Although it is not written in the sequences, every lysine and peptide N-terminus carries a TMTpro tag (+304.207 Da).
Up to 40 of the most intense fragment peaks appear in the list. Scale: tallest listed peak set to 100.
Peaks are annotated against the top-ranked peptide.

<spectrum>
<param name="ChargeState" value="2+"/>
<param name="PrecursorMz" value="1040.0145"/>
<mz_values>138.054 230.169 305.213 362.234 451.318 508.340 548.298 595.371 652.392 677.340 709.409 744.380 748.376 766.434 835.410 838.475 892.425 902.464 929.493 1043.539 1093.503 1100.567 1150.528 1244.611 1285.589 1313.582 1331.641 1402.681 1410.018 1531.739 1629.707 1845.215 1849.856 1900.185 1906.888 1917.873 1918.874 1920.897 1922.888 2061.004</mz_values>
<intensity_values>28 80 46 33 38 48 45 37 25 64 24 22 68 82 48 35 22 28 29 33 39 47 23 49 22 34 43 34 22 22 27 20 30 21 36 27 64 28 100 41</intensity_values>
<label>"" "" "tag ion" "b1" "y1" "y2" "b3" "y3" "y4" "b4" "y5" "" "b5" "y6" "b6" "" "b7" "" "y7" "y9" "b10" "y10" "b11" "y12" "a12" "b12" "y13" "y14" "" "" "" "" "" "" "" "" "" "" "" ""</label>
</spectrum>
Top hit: GGEEASGSGGGYGGGSGK
ID confidence: secure
Also possible: none found
Modifications: only the fixed ones | Error: -0.8 ppm | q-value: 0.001 | Source protein: Keratin, type I cytoskeletal 9 (KRT9, P35527) | Species: Homo sapiens | Measured neutral mass: 2078.014 Da | Peptide ends: one end was not made by the enzyme | Residues whose order the peaks leave open: G2-E3

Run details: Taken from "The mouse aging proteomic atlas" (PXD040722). The sample analysed here came from Mus musculus. The sample: strain: C57BL/6J; genotype: wild type; mixed in run: ages 6, 15, 24 and 30 months. The peptides result from digestion with trypsin. Acquisition instrument: Orbitrap Fusion Lumos.